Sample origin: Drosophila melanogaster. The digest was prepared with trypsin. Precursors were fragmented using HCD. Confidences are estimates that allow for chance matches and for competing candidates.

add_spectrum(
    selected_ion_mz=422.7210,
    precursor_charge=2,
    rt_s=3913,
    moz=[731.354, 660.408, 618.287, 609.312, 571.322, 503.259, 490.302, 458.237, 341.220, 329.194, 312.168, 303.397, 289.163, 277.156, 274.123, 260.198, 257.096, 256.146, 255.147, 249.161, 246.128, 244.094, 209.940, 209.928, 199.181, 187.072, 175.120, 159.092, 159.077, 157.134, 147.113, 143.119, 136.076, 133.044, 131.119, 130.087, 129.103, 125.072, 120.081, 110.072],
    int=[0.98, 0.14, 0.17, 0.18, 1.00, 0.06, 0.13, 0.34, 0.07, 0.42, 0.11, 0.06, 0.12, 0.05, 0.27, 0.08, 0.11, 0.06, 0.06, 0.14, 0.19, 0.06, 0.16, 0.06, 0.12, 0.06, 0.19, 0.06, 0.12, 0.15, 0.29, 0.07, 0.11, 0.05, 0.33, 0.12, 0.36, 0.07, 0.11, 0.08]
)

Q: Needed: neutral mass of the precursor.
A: 843.427 Da, i.e. (m/z − 1.00728) × 2.

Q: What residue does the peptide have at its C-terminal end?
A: Arginine, symbol R.

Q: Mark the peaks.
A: y(1) +R 175.120; y(3) +GP 329.194; y(4) +E 458.237; y(5) +L 571.322; y(6) +C[Carbamidomethyl] 731.354; b(2) +IC[Carbamidomethyl] 274.123; y(2)-NH3 255.147; y(3)-NH3 312.168; a(2) 246.128; internal-EG-CO 159.077; internal-EG 187.072; immonium C(cam) 133.044

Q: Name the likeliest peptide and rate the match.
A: IC[Carbamidomethyl]LEGPR
Certainty: 99%

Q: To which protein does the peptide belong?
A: Probable malonyl-CoA-acyl carrier protein transacylase, mitochondrial (beg, Q8T3L6), residues 110 to 116.

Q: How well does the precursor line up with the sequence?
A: From the calculated m/z, 422.7209, an error of +0.2 ppm follows.

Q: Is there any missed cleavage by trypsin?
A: No.

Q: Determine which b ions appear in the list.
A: b2.